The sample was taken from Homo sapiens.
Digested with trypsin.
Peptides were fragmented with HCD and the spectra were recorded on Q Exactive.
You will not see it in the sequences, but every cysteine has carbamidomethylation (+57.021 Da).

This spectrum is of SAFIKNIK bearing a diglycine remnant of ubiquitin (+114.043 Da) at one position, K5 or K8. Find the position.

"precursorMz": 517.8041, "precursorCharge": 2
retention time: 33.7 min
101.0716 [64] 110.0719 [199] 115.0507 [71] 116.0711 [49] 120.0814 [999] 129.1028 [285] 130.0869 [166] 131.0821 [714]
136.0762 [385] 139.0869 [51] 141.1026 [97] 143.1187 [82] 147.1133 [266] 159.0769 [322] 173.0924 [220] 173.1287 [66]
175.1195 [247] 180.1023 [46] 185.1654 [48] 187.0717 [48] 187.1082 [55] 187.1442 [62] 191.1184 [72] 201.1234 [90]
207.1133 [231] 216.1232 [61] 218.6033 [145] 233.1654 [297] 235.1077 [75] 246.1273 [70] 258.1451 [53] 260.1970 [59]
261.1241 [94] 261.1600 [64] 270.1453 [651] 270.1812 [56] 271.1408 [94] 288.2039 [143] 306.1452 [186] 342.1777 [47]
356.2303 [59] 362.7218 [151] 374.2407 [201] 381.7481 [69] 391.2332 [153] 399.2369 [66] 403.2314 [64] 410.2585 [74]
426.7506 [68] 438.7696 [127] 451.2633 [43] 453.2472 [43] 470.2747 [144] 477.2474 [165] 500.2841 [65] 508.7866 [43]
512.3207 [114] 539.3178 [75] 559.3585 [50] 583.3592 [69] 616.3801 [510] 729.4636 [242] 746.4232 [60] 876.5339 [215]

The assignment to K5 agrees with y1 at 147.1133 and y2 at 260.1970, while the assignment to K8 does not. The answer is K5, corresponding to SAFIK[+114.0429]NIK.

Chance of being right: 0.99
Peaks accounted for:
- 120.0814: immonium F
- 131.0821: a2
- 616.3801: y4
- 159.0769: b2
- 233.1654: int FI-CO
- 129.1028: y1-H2O
- 147.1133: y1
- 729.4636: y5
- 876.5339: y6
- 374.2407: y3
- 306.1452: b3
- 130.0869: y1-NH3
- 470.2747: int IK[+114.0429]N
- 438.7696: y6^2+
- 583.3592: int IK[+114.0429]NI
- 261.1600: int FI
- 356.2303: y3-H2O
- 260.1970: y2